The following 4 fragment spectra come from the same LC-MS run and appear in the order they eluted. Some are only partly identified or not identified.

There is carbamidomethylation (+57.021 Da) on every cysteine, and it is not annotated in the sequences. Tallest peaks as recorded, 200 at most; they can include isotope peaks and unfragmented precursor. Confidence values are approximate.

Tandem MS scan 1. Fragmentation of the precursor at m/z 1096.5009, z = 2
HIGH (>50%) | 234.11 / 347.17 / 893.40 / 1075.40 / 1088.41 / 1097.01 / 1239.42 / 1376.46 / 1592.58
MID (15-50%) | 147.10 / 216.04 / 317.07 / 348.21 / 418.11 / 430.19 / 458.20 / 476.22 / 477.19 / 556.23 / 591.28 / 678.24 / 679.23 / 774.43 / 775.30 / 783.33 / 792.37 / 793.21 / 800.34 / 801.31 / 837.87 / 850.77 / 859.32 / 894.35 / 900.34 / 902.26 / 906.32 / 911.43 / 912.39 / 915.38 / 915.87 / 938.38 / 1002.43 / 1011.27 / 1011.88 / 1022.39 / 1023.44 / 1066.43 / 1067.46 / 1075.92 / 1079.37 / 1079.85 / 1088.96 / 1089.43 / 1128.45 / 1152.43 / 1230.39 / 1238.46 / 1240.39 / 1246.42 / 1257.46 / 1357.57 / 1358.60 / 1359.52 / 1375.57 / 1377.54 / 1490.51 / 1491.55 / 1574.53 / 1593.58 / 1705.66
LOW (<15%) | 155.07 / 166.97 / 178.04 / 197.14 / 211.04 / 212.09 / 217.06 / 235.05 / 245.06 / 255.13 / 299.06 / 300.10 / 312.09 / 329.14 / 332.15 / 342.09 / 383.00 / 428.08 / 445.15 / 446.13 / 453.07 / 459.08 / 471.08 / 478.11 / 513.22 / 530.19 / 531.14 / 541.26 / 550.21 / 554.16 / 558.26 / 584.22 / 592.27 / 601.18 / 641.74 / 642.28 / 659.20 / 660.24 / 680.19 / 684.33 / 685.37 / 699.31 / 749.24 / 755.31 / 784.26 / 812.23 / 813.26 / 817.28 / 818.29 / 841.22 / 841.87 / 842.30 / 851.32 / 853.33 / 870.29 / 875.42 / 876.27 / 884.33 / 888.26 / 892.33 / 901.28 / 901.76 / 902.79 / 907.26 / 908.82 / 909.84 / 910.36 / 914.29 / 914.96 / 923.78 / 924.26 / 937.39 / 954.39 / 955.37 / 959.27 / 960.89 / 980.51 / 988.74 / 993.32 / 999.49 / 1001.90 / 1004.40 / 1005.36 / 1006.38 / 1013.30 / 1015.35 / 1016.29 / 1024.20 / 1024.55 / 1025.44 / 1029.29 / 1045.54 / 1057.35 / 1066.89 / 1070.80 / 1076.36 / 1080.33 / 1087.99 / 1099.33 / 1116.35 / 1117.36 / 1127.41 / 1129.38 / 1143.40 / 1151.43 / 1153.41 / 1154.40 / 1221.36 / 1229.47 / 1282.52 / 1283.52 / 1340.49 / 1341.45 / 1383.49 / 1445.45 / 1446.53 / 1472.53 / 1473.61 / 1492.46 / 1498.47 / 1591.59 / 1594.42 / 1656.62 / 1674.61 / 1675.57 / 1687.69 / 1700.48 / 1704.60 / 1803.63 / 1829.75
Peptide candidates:
1. (carb)-KTSQLTDHSEETNSDELSK - 0.75
Fragment matches: 147.10 (y1+) | 234.11 (y2+) | 245.06 (a2+) | 255.13 (b2-H2O+) | 329.14 (y3-H2O+) | 332.15 (a3+) | 342.09 (b3-H2O+) | 347.17 (y3+) | 458.20 (y4-H2O+) | 476.22 (y4+) | 477.19 (y4+ 13C) | 584.22 (b5-NH3+) | 591.28 (y5+) | 660.24 (y6-H2O+) | 678.24 (y6+) | 684.33 (b6-H2O+) | 792.37 (y7+) | 800.34 (b7-NH3+) | 801.31 (b7-NH3+ 13C) | 817.28 (b7+) | 818.29 (b7+ 13C) | 893.40 (y8+) | 894.35 (y8+ 13C) | 937.39 (b8-NH3+) | 954.39 (b8+) | 1004.40 (y9-H2O+) | 1011.27 (y18++) | 1022.39 (y9+) | 1088.41 (prec-NH3++) | 1151.43 (y10+) | 1238.46 (y11+) | 1282.52 (b11-NH3+) | 1357.57 (y12-H2O+) | 1375.57 (y12+) | 1472.53 (y13-H2O+) | 1490.51 (y13+) | 1591.59 (y14+) | 1687.69 (y15-NH3+)

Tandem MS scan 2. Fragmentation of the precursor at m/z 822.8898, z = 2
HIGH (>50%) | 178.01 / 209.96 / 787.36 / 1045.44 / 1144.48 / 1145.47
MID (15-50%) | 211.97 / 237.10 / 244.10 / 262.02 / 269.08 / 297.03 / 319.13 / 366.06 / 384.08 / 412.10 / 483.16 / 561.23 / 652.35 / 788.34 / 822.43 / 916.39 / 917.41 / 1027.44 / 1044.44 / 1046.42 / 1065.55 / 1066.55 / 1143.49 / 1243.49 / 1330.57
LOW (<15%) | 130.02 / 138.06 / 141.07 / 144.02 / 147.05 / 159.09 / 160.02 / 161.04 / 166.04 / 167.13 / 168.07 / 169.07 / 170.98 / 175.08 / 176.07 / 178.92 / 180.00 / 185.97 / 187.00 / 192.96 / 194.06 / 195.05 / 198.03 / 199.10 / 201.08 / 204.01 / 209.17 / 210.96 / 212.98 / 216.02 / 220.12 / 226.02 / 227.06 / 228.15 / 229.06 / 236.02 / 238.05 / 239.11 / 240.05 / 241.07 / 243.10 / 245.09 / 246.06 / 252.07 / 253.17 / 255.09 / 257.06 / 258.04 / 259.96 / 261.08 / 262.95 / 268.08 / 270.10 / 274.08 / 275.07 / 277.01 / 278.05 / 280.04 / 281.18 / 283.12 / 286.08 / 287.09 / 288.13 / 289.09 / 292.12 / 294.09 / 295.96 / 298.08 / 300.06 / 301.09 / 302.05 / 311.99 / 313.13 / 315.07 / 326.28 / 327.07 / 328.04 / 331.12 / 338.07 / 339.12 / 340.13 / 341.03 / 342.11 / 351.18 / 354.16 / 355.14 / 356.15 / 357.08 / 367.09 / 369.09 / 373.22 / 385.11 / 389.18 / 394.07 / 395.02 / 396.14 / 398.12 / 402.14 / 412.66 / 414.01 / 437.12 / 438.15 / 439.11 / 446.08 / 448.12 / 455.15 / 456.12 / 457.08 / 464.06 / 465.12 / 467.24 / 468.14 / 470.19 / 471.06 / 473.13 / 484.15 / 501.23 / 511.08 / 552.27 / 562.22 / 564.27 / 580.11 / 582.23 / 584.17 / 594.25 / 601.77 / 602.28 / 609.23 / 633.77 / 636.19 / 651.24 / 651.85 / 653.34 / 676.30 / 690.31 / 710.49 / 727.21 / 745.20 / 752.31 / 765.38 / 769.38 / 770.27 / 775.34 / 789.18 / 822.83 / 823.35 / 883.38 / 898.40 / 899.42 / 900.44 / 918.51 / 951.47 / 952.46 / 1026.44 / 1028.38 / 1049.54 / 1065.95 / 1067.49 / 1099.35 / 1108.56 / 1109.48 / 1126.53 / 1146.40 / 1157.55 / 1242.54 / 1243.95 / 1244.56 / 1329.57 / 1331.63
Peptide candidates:
1. EGGASVVQ(deam)EPELEGSR - 0.98
Fragment matches: 159.09 (a2+) | 169.07 (b2-H2O+) | 175.08 (y1+) | 187.00 (b2+) | 216.02 (a3+) | 226.02 (b3-H2O+) | 244.10 (b3+) | 262.02 (y2+) | 287.09 (a4+) | 297.03 (b4-H2O+) | 315.07 (b4+) | 319.13 (y3+) | 384.08 (b5-H2O+) | 385.11 (b5-H2O+ 13C) | 402.14 (b5+) | 448.12 (y4+) | 483.16 (b6-H2O+) | 484.15 (b6-H2O+ 13C) | 501.23 (b6+) | 561.23 (y5+) | 562.22 (y5+ 13C) | 582.23 (b7-H2O+) | 690.31 (y6+) | 769.38 (y7-H2O+) | 787.36 (y7+) | 788.34 (y7+ 13C) | 898.40 (y8-H2O+) | 916.39 (y8+) | 917.41 (y8+ 13C) | 1027.44 (y9-H2O+) | 1045.44 (y9+) | 1046.42 (y9+ 13C) | 1126.53 (y10-H2O+) | 1144.48 (y10+) | 1145.47 (y10+ 13C) | 1243.49 (y11+) | 1330.57 (y12+) | 1331.63 (y12+ 13C)

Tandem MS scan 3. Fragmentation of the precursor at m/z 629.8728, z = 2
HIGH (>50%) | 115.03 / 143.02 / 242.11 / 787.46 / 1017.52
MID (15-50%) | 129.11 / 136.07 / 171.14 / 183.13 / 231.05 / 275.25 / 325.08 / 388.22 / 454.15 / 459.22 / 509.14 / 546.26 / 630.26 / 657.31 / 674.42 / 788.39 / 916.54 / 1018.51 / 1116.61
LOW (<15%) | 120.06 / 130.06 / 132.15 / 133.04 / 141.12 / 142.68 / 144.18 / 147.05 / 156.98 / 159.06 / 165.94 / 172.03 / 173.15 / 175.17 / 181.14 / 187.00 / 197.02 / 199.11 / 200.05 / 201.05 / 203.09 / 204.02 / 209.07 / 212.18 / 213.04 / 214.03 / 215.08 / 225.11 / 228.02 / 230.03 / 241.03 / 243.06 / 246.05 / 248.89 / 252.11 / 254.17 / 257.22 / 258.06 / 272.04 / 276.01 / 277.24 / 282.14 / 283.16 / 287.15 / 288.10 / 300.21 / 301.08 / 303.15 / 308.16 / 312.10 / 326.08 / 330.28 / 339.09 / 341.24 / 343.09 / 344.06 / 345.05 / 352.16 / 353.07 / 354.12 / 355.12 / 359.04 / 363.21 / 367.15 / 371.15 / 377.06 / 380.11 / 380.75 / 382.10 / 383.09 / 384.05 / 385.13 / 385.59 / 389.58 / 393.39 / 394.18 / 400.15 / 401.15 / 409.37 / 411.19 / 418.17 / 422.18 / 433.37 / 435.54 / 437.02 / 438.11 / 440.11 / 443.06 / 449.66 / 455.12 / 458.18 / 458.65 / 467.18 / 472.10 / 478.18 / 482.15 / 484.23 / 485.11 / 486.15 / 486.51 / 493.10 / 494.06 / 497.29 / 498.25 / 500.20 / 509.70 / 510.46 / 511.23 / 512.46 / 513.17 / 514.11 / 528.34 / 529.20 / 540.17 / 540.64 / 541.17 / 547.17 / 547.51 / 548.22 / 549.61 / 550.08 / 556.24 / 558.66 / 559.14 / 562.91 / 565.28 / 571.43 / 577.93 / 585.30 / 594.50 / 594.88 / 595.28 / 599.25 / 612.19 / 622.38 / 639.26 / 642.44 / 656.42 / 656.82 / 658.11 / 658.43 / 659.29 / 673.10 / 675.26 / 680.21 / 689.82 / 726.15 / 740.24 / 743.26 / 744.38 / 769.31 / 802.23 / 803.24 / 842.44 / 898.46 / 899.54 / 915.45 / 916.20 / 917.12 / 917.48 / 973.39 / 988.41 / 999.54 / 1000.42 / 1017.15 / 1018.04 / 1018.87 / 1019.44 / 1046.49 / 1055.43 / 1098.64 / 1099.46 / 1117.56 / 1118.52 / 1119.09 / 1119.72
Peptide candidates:
1. (carb)-VVTELQSALKK - 0.90
Fragment matches: 115.03 (a1+) | 129.11 (y1-H2O+) | 143.02 (b1+) | 147.05 (y1+) | 242.11 (b2+) | 257.22 (y2-H2O+) | 275.25 (y2+) | 325.08 (b3-H2O+) | 343.09 (b3+) | 388.22 (y3+) | 394.18 (y7++) | 454.15 (b4-H2O+) | 455.12 (b4-H2O+ 13C) | 459.22 (y4+) | 472.10 (b4+) | 528.34 (y5-H2O+) | 546.26 (y5+) | 547.17 (y5+ 13C) | 585.30 (b5+) | 657.31 (y6-NH3+) | 658.11 (y6-NH3+ 13C) | 674.42 (y6+) | 675.26 (y6+ 13C) | 787.46 (y7+) | 788.39 (y7+ 13C) | 898.46 (y8-H2O+) | 916.54 (y8+) | 999.54 (y9-H2O+) | 1017.52 (y9+) | 1098.64 (y10-H2O+) | 1116.61 (y10+) | 1117.56 (y10+ 13C)

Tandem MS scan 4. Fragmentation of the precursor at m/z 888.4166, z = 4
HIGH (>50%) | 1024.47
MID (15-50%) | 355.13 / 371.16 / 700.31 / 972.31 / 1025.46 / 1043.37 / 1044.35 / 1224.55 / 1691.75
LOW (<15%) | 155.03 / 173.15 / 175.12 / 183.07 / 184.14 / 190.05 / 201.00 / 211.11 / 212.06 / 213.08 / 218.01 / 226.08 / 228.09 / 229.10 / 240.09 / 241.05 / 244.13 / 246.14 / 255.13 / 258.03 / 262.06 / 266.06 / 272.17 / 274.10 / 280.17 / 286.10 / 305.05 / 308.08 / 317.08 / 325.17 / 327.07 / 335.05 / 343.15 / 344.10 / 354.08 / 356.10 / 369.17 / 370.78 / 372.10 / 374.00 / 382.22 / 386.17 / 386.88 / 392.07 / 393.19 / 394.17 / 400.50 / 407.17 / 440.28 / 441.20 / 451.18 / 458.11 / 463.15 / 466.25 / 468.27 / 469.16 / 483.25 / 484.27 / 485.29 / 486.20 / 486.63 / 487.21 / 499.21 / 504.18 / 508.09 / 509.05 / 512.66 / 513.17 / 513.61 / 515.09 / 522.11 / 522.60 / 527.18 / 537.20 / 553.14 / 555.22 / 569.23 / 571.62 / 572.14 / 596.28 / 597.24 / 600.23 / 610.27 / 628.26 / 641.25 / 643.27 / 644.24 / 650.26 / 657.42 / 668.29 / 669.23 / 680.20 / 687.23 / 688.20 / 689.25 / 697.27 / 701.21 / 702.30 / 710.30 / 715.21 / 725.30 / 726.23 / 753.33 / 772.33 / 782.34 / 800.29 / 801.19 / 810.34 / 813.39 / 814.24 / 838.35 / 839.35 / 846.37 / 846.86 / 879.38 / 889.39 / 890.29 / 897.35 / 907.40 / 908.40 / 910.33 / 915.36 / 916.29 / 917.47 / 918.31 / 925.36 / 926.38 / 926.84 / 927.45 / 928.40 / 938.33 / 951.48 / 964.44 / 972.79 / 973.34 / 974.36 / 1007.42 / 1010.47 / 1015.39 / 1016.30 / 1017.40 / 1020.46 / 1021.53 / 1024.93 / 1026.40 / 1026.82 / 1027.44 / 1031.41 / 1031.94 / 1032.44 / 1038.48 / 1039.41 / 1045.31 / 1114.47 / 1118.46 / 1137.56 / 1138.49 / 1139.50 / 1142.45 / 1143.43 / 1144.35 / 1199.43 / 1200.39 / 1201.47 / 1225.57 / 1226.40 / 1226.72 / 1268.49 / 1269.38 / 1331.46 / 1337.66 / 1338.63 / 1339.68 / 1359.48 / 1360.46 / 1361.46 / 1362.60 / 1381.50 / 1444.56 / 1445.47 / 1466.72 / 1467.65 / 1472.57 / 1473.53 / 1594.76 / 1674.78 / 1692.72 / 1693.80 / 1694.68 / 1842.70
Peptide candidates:
1. HQCTCIDGAVGCIPLCPQELSLPNLGCPN(deam)LR - 0.60
Fragment matches: 266.06 (b2+) | 386.17 (y3-NH3+) | 483.25 (y4-NH3+) | 484.27 (y4-NH3+ 13C) | 486.63 (b8++) | 522.11 (b9++) | 527.18 (b4+) | 600.23 (b11++) | 643.27 (y5-NH3+) | 644.24 (y5-NH3+ 13C) | 687.23 (b5+) | 688.20 (b5+ 13C) | 700.31 (y6-NH3+) | 701.21 (y6-NH3+ 13C) | 800.29 (b6+) | 801.19 (b6+ 13C) | 813.39 (y7-NH3+) | 814.24 (y7-NH3+ 13C) | 897.35 (b7-H2O+) | 915.36 (b7+) | 916.29 (b7+ 13C) | 927.45 (y8-NH3+) | 928.40 (y8-NH3+ 13C) | 972.31 (b8+) | 1024.47 (y9-NH3+) | 1043.37 (b9+) | 1044.35 (b9+ 13C) | 1137.56 (y10-NH3+) | 1138.49 (y10-NH3+ 13C) | 1142.45 (b10+) | 1143.43 (b10+ 13C) | 1199.43 (b11+) | 1200.39 (b11+ 13C) | 1224.55 (y11-NH3+) | 1225.57 (y11-NH3+ 13C) | 1337.66 (y12-NH3+) | 1338.63 (y12-NH3+ 13C) | 1359.48 (b12+) | 1360.46 (b12+ 13C) | 1466.72 (y13-NH3+) | 1467.65 (y13-NH3+ 13C) | 1472.57 (b13+) | 1473.53 (b13+ 13C) | 1594.76 (y14-NH3+) | 1691.75 (y15-NH3+) | 1692.72 (y15-NH3+ 13C)

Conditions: Proteolysis was carried out with trypsin. Method used for fragmentation: HCD. Fragment m/z values are accurate only to about 0.5.